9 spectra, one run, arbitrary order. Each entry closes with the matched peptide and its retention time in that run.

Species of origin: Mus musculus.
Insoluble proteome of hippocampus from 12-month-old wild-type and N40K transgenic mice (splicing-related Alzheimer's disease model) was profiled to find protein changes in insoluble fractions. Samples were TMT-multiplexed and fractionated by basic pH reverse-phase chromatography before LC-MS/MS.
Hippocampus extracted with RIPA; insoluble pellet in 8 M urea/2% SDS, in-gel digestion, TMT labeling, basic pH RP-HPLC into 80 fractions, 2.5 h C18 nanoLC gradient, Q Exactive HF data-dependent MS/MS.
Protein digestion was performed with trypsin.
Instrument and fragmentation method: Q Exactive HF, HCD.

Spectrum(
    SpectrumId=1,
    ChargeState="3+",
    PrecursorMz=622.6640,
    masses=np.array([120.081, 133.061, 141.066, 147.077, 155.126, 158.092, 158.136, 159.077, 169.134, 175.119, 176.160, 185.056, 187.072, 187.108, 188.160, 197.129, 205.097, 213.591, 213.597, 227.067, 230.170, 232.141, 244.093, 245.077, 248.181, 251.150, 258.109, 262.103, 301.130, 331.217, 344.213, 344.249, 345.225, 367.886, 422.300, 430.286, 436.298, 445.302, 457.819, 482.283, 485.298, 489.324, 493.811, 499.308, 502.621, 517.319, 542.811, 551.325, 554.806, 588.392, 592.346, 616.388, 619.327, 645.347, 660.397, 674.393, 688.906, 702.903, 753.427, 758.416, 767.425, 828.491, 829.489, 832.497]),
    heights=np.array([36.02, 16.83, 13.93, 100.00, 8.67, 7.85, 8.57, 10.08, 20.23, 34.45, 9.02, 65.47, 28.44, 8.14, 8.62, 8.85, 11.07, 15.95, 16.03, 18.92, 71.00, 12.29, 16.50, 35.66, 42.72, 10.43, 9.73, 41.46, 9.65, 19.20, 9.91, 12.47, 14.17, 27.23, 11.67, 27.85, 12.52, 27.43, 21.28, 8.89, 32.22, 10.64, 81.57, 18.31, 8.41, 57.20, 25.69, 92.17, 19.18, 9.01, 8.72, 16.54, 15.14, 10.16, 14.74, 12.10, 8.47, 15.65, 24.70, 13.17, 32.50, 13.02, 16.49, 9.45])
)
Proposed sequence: (tmt)-RK(tmt)QN(deam)DVFGEADQ (95%)
Identified fragments:
120.081,Imm-F
147.077,y1
230.170,intact tag
244.093,y2-18
245.077,y2-17
258.109,int GEA
262.103,y2
436.298,b3^2+
485.298,b4-17^2+
493.811,b4^2+
542.811,b5-17^2+
551.325,b5^2+
592.346,b6-17^2+
674.393,b7^2+
702.903,b8^2+
758.416,b9-18^2+
767.425,b9^2+
Recorded at 29.9 min

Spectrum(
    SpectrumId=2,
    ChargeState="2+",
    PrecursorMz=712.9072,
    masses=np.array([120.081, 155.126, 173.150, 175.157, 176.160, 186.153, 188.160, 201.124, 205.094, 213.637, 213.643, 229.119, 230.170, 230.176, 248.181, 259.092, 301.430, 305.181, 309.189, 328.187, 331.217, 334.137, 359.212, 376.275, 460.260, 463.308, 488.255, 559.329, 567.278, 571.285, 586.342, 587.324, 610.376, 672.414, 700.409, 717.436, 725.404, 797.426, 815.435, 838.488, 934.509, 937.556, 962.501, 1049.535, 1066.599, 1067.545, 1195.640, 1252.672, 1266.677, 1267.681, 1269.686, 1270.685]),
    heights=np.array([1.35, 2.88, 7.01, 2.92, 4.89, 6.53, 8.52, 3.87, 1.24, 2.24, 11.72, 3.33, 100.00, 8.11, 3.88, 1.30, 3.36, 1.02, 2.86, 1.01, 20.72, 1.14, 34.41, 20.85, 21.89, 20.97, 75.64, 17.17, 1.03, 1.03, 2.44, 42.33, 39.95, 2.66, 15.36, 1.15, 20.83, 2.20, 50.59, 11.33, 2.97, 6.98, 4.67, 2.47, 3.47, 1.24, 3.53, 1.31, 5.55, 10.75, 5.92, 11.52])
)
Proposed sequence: (tmt)-EEVIDFSK(tmt) (99%)
Identified fragments:
120.081,Imm-F
201.124,int EV-28
229.119,int EV
230.170,intact tag
328.187,int VID
331.217,a1
359.212,b1
376.275,y1
460.260,a2
463.308,y2
488.255,b2
559.329,a3
587.324,b3
610.376,y3
672.414,a4
700.409,b4
725.404,y4
797.426,b5-18
815.435,b5
838.488,y5
934.509,a6
937.556,y6
962.501,b6
1049.535,b7
1066.599,y7
Recorded at 55.7 min

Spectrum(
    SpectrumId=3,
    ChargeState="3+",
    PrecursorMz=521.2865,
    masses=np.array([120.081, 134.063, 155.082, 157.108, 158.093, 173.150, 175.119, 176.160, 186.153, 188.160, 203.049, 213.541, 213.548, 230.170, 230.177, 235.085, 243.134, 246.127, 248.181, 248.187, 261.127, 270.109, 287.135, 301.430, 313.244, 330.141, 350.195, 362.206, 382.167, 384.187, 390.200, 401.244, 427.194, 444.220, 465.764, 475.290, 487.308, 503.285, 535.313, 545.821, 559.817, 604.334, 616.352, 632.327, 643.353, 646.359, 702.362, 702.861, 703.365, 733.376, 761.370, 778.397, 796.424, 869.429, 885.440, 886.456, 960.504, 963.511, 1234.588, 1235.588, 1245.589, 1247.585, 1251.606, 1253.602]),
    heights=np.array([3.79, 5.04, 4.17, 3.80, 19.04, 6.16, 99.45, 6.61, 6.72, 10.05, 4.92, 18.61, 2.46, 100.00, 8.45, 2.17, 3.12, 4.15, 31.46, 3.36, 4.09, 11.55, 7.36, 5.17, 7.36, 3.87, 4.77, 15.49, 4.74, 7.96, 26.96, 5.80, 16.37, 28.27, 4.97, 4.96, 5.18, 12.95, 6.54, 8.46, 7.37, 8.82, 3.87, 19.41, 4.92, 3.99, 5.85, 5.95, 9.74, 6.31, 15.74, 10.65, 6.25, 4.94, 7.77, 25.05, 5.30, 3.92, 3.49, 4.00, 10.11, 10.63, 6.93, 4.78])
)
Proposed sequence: (tmt)-C(cam)LEEK(tmt)PGDR (99%)
Identified fragments:
157.108,y1-18
158.093,y1-17
175.119,y1
230.170,intact tag
270.109,int PGD
330.141,y3-17
362.206,a1
390.200,b1
401.244,y5^2+
427.194,y4-17
444.220,y4
465.764,y6^2+
475.290,a2
503.285,b2
559.817,b5^2+
604.334,a3
616.352,int EEK(tmt)
632.327,b3
733.376,a4
761.370,b4
Recorded at 25.3 min

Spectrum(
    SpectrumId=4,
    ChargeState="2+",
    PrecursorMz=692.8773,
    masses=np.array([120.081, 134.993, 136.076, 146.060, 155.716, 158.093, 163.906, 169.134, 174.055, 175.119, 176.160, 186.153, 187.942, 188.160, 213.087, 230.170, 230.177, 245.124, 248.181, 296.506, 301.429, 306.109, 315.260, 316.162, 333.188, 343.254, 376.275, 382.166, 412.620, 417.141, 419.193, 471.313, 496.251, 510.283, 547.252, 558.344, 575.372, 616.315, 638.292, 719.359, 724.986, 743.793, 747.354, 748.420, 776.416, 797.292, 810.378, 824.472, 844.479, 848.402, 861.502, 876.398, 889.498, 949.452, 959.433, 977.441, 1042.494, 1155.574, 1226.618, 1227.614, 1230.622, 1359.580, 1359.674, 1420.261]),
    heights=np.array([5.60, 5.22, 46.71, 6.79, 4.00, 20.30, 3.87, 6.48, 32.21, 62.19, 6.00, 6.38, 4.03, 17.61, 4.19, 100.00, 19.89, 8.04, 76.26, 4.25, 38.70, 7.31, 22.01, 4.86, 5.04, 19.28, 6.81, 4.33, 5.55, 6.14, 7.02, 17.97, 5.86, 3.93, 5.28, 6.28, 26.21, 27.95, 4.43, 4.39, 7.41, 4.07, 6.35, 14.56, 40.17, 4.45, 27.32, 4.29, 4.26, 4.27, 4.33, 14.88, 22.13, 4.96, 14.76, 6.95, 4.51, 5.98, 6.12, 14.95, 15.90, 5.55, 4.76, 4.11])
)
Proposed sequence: (tmt)-LQSW(diox)LYASR (90%)
Identified fragments:
136.076,Imm-Y
158.093,y1-17
175.119,y1
230.170,intact tag
245.124,y2-17
315.260,a1
316.162,y3-17
333.188,y3
343.254,b1
419.193,int SW(diox)L
471.313,b2
496.251,y4
547.252,int QSW(diox)L
558.344,b3
748.420,a4
776.416,b4
810.378,y6-17
861.502,a5
889.498,b5
1042.494,y8
Recorded at 56.7 min

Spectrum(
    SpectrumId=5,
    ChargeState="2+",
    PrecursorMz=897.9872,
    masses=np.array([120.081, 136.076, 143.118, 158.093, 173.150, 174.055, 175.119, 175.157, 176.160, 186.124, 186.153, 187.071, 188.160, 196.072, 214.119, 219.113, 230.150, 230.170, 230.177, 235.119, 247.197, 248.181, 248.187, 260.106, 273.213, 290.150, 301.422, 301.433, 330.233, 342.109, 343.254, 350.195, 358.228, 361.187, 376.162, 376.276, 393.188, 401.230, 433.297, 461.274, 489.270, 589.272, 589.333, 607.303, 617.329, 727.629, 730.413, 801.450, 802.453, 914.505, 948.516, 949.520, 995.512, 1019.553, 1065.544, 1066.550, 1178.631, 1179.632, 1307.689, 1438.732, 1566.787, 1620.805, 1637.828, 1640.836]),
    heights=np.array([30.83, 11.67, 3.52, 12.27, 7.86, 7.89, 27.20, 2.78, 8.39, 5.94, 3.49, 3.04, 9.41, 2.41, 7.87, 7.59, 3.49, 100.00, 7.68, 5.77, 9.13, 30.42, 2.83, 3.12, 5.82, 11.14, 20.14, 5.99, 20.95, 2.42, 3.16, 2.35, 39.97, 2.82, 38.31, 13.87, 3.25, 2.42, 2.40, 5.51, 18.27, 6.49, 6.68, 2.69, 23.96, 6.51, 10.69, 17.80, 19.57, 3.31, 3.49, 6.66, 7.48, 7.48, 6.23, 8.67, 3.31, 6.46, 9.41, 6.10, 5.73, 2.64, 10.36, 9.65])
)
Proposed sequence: (tmt)-QMQLAFAAVNVW(diox)R (90%)
Identified fragments:
120.081,Imm-F
158.093,y1-17
175.119,y1
186.124,int VN-28
214.119,int VN
219.113,int AF
230.170,intact tag
260.106,int MQ
290.150,int AFA
330.233,a1
358.228,b1
361.187,int AFAA
376.162,y2-17
393.188,y2
461.274,a2
489.270,b2
589.272,y4-17
589.333,a3
617.329,b3
730.413,b4
801.450,b5
948.516,b6
1019.553,b7
1065.544,y9
1178.631,y10
Recorded at 91.9 min

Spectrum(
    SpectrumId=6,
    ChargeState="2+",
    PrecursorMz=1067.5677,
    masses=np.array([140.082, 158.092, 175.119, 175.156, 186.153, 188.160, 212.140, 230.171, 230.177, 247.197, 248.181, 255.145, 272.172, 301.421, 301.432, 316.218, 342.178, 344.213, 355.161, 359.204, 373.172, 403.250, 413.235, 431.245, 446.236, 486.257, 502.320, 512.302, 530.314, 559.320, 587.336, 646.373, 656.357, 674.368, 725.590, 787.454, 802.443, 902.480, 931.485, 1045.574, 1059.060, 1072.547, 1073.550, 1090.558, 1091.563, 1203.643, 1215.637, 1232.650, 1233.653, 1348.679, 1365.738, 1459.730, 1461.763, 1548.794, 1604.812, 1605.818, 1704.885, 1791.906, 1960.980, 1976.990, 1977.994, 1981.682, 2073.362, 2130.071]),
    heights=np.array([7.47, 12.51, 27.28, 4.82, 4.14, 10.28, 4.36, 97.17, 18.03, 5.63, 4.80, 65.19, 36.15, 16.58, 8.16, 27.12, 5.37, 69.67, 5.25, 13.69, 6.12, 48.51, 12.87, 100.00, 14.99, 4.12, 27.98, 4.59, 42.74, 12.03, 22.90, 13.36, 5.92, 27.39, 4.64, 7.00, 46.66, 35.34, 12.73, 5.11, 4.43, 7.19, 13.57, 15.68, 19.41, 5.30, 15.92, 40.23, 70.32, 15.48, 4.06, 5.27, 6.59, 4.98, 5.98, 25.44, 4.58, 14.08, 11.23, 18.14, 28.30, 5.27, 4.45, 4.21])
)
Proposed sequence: (tmt)-NSVGSLDSTIEGSVISSPR (99%)
Identified fragments:
158.092,y1-17
175.119,y1
230.171,intact tag
255.145,y2-17
272.172,y2
316.218,a1
342.178,y3-17
344.213,b1
359.204,y3
373.172,int GSLD
403.250,a2
413.235,b2-18
431.245,b2
446.236,y4
502.320,a3
512.302,b3-18
530.314,b3
559.320,y5
587.336,b4
646.373,a5
656.357,b5-18
674.368,b5
787.454,b6
802.443,y8
902.480,b7
931.485,y9
1059.060,prec-17^2+
1072.547,b9-18
1090.558,b9
1091.563,b9 iso1
1203.643,b10
1232.650,y12
1604.812,y16
Recorded at 65.8 min

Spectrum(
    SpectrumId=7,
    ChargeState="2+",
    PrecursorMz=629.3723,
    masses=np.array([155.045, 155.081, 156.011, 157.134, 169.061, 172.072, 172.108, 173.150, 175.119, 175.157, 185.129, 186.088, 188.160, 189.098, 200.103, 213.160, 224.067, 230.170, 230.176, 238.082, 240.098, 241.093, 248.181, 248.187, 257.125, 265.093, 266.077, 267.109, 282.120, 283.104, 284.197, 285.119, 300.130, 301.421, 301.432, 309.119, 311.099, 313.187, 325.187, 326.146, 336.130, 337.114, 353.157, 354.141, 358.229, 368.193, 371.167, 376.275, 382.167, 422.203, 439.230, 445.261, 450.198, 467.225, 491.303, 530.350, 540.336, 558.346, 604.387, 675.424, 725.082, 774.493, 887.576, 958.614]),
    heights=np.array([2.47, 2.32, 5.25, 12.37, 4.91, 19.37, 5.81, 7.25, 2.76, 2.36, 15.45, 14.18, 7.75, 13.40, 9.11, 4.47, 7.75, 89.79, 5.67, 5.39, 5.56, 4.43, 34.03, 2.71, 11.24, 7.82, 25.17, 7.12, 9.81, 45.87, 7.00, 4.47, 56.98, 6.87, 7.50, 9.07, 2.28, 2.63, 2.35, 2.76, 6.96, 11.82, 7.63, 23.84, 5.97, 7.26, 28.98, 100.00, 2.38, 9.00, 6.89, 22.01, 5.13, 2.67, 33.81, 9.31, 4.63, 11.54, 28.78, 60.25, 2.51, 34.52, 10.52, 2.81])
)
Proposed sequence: NGQALVALDK(tmt) (99%)
Identified fragments:
155.045,b2-17
157.134,int AL-28
172.072,b2
172.108,int QA-28
185.129,int AL
186.088,int GQ
200.103,int QA
213.160,int LV
230.170,intact tag
257.125,int GQA
282.120,b3-18
283.104,b3-17
284.197,int ALV
300.130,b3
313.187,int QAL
353.157,b4-18
354.141,b4-17
371.167,b4
376.275,y1
467.225,b5-17
491.303,y2
604.387,y3
675.424,y4
774.493,y5
887.576,y6
958.614,y7
Recorded at 42.4 min

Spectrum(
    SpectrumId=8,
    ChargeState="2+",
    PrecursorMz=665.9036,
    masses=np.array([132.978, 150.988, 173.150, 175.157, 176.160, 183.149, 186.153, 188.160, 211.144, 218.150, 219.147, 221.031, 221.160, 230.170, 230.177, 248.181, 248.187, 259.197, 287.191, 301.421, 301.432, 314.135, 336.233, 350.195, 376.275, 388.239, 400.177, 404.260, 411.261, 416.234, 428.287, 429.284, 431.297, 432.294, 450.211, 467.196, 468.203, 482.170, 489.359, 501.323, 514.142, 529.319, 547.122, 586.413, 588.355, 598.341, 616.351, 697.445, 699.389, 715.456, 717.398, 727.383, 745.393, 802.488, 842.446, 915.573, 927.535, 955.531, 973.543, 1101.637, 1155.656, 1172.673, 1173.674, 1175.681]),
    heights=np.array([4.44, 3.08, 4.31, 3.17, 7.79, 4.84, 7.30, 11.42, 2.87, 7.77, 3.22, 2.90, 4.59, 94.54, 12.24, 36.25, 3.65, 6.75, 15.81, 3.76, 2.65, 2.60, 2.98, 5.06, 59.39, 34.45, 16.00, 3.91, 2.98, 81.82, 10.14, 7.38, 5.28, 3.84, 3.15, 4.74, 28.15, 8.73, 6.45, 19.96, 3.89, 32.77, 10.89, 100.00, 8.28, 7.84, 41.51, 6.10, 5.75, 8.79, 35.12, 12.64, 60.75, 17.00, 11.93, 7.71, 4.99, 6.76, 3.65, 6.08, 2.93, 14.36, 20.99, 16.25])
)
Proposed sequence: (tmt)-GQ(deam)ISEPLK(tmt) (99%)
Identified fragments:
183.149,int PL-28
211.144,int PL
230.170,intact tag
259.197,a1
287.191,b1
314.135,int SEP
376.275,y1
388.239,a2
416.234,b2
489.359,y2
501.323,a3
529.319,b3
586.413,y3
588.355,a4
598.341,b4-18
616.351,b4
697.445,y4-18
715.456,y4
717.398,a5
727.383,b5-18
745.393,b5
802.488,y5
842.446,b6
915.573,y6
927.535,a7
955.531,b7
Recorded at 40.0 min

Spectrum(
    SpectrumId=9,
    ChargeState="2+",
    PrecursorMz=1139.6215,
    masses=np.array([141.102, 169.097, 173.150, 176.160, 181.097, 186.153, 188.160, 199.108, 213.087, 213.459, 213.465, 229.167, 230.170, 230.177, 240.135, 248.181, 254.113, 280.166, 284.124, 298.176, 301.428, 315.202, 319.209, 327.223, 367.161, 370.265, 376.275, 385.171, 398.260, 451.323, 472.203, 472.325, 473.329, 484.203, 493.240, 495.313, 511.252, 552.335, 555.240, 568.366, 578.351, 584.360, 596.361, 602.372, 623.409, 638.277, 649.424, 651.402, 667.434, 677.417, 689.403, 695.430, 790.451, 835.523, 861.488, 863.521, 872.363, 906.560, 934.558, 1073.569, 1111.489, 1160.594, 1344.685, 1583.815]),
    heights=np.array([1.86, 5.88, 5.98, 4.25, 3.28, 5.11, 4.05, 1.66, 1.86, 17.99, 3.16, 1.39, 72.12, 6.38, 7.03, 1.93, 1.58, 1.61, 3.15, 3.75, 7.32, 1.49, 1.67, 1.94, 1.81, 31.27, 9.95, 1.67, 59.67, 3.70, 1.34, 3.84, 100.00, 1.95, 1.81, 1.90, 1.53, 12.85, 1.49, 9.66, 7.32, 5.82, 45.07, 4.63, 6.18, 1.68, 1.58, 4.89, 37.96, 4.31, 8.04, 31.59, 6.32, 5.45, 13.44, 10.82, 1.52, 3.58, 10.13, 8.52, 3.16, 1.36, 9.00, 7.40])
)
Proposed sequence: (tmt)-PAPTVPAAPSSPDATSEPK(tmt) (99%)
Identified fragments:
141.102,int AP-28
169.097,int AP
181.097,int PT-18
199.108,int PT
213.087,int PD
230.170,intact tag
240.135,int PAA
280.166,int PTV-18
284.124,int PDA
298.176,int PTV
327.223,b1
370.265,a2
376.275,y1
385.171,int PDAT
398.260,b2
472.203,int PDATS
473.329,y2
484.203,int PSSPD
495.313,b3
511.252,int PAAPSS
555.240,int PSSPDA
568.366,a4
578.351,b4-18
584.360,y3-18
596.361,b4
602.372,y3
667.434,a5
677.417,b5-18
689.403,y4
695.430,b5
790.451,y5
835.523,a7
861.488,y6
863.521,b7
906.560,a8
934.558,b8
1073.569,y8
1160.594,y9
1344.685,y11
1583.815,y14
Recorded at 44.7 min